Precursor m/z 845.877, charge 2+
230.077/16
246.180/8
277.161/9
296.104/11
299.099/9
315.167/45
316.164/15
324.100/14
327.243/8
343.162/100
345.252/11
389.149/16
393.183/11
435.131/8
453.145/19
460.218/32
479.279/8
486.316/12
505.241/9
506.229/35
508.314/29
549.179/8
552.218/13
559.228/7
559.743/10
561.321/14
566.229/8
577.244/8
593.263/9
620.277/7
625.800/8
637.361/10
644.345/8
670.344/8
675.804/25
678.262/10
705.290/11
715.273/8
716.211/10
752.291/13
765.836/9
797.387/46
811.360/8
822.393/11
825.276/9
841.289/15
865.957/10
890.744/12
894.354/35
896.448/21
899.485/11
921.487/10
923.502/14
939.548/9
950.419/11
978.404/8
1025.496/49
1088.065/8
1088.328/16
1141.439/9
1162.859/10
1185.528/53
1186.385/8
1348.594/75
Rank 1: (carb)-ADIYC(cam)EVC(cam)EYVVK
P(correct): 90%
Modifications: carbamylation on the N-terminus, carbamidomethylation on C5 and carbamidomethylation on C8 | Calculated mass: 1689.7378 Da | Bonds covered: 10 of 12 | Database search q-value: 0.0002 | Neutral mass: 1689.739 Da
Ions assigned:
- 230.077: b2
- 246.180: y2
- 296.104: int. YC(cam)-CO
- 315.167: a3
- 324.100: int. YC(cam)
- 343.162: b3
- 345.252: y3
- 389.149: int. C(cam)EV
- 435.131: int. YC(cam)E-H2O
- 453.145: int. YC(cam)E
- 506.229: b4
- 508.314: y4
- 549.179: int. C(cam)EVC(cam)
- 566.229: int. IYC(cam)E
- 593.263: y9²⁺
- 637.361: y5
- 797.387: y6
- 894.354: b7
- 896.448: y7
- 1025.496: y8
- 1185.528: y9
- 1348.594: y10

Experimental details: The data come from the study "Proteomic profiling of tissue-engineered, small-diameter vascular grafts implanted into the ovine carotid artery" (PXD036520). Source species: Ovis aries. Proteomic profiling of biodegradable small-diameter tissue-engineered vascular grafts explanted from the sheep carotid artery after long-term implantation, to find molecular signatures of graft remodelling or failure. Grafts are compared with intact contralateral carotid arteries from the same animals. The protein sample was treated with trypsin for digestion. Tandem mass spectra were obtained on timsTOF Pro.